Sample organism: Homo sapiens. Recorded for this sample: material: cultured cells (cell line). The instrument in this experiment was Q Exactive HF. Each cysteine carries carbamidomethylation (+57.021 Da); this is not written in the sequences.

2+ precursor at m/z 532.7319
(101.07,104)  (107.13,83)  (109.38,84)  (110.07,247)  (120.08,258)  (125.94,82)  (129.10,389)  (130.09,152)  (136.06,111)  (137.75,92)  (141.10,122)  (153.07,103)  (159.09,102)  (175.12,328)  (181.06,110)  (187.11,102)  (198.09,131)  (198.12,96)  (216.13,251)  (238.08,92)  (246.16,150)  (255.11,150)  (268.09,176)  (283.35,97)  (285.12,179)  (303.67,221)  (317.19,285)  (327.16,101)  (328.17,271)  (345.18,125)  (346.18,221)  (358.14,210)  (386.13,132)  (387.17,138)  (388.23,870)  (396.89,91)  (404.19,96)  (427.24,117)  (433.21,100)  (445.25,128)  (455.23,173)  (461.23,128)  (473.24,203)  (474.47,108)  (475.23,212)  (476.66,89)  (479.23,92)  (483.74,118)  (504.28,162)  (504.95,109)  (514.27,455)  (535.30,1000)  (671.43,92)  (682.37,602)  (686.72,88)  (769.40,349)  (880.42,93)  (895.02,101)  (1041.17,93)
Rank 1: S[+79.9663]QSFFAAAR (almost certain)
PTMs: phosphorylation on S1
Elemental formula: C44H66N13O16P
Precursor mass error: +0.4 ppm
Cleavages seen: 7 of 8
Neutral mass: 1063.449 Da
Order not shown by the fragments: S1-Q2
Fragment annotation:
  101.07 Imm-Q
  120.08 Imm-F
  175.12 y1
  198.09 b2-H3PO4
  246.16 y2
  285.12 b3-H3PO4
  317.19 y3
  388.23 y4
  483.74 precursor-H3PO4^2
  535.30 y5
  682.37 y6
  769.40 y7
  880.42 y8-NH3